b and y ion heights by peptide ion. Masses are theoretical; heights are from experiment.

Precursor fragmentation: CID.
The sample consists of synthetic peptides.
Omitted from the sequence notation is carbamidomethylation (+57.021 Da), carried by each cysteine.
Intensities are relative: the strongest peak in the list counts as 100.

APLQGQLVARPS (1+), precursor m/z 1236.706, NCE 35
359.204 1 y3+
410.240 9 b4+
430.241 2 y4+
467.261 2 b5+
529.309 4 y5+
595.320 6 b6+
642.393 4 y6+
708.404 14 b7+
770.452 4 y7+
807.472 20 b8+
827.473 10 y8+
878.509 13 b9+
955.532 11 y9+
1034.611 100 b10+
1068.616 32 y10+
1131.663 22 b11+
1165.669 3 y11+

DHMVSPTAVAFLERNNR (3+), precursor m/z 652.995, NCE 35
242.105 1 b4++
253.093 18 b2+
280.157 2 y4++
289.162 1 y2+
334.147 1 b6++
384.134 16 b3+
401.220 1 y6++
403.205 1 y3+
420.189 1 b8++
474.754 1 y7++
483.202 6 b4+
505.242 1 b10++
510.273 1 y8++
559.306 1 y4+
570.234 2 b5+
595.325 1 y10++
635.318 6 b12++
645.849 1 y11++
688.349 1 y5+
694.376 17 y12++
699.840 1 b13++
737.892 52 y13++
768.334 1 b7+
787.426 85 y14++
801.433 1 y6+
839.372 1 b8+
852.946 100 y15++
891.933 1 b16++
921.476 1 y16++
938.440 1 b9+
948.501 1 y7+
1009.477 1 b10+
1019.538 1 y8+
1118.607 1 y9+
1156.546 1 b11+
1269.630 1 b12+
1398.672 1 b13+

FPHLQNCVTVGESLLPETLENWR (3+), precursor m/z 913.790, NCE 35
312.169 1 b5++
359.188 1 y5++
361.198 2 y2+
369.190 1 b6++
382.187 1 b3+
409.711 1 y6++
449.205 1 b7++
474.233 1 y7++
475.241 4 y3+
495.271 1 b4+
522.759 12 y8++
549.263 1 b9++
579.301 3 y9++
598.798 1 b10++
604.284 7 y4+
623.330 3 b5+
627.308 2 b11++
679.359 1 y11++
691.830 3 b12++
717.368 4 y5+
735.346 5 b13++
737.373 2 b6+
743.880 1 y12++
772.391 2 y13++
791.888 9 b14++
818.416 6 y6+
821.925 4 y14++
848.430 86 b15++
872.449 2 y15++
897.404 5 b7+
921.983 1 y16++
947.458 1 y7+
961.477 3 b17++
996.472 2 b8+
1012.001 2 b18++
1044.511 100 y8+
1097.520 1 b9+
1133.065 9 b20++
1157.595 18 y9+
1179.592 1 y20++
1190.086 2 b21++
1196.588 1 b10+
1253.609 1 b11+
1270.679 2 y10+
1283.126 1 b22++
1357.711 2 y11+
1382.652 1 b12+
1469.684 1 b13+
1486.754 1 y12+
1543.775 1 y13+
1582.768 2 b14+
1695.852 3 b15+

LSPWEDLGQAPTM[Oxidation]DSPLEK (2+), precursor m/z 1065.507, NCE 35
298.176 1 b3+
389.239 1 y3+
484.255 1 b4+
486.292 5 y4+
517.247 1 y9++
573.324 7 y5+
613.298 2 b5+
616.795 1 y11++
645.306 1 y12++
688.351 3 y6+
728.325 4 b6+
759.361 1 y14++
835.387 2 y7+
841.409 7 b7+
898.430 5 b8+
936.434 2 y8+
965.449 100 y17++
1026.489 17 b9+
1033.487 75 y9+
1097.526 21 b10+
1104.524 41 y10+
1194.579 1 b11+
1232.583 6 y11+
1289.604 28 y12+
1295.627 1 b12+
1402.688 9 y13+
1442.662 1 b13+
1517.715 9 y14+
1557.689 3 b14+
1644.721 3 b15+
1646.758 4 y15+
1741.774 1 b16+
1832.837 1 y16+
1854.858 1 b17+
1929.890 1 y17+
1983.900 2 b18+

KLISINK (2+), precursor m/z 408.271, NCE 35
147.113 4 y1+
242.186 7 b2+
261.156 7 y2+
287.682 1 y5++
335.218 1 b6++
344.224 1 y6++
355.270 9 b3+
374.240 2 y3+
442.302 1 b4+
461.272 26 y4+
555.386 7 b5+
574.356 84 y5+
669.429 10 b6+
687.440 100 y6+

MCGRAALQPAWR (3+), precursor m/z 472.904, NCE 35
175.119 1 y1+
181.103 1 y2++
216.621 1 y3++
253.104 1 b4++
265.148 20 y4++
288.623 1 b5++
292.078 7 b2+
324.141 2 b6++
329.177 1 y5++
349.100 1 b3+
361.198 3 y2+
380.683 9 b7++
385.719 1 y6++
421.238 1 y7++
432.235 5 y3+
444.713 52 b8++
493.239 1 b9++
505.201 1 b4+
528.758 2 b10++
529.288 100 y4+
534.807 1 y9++
563.317 45 y10++
576.238 1 b5+
621.797 1 b11++
643.333 46 y11++
647.275 4 b6+
657.347 7 y5+
760.359 9 b7+
770.431 1 y6+
841.468 1 y7+
888.418 7 b8+
912.505 1 y8+
985.471 1 b9+
1056.508 1 b10+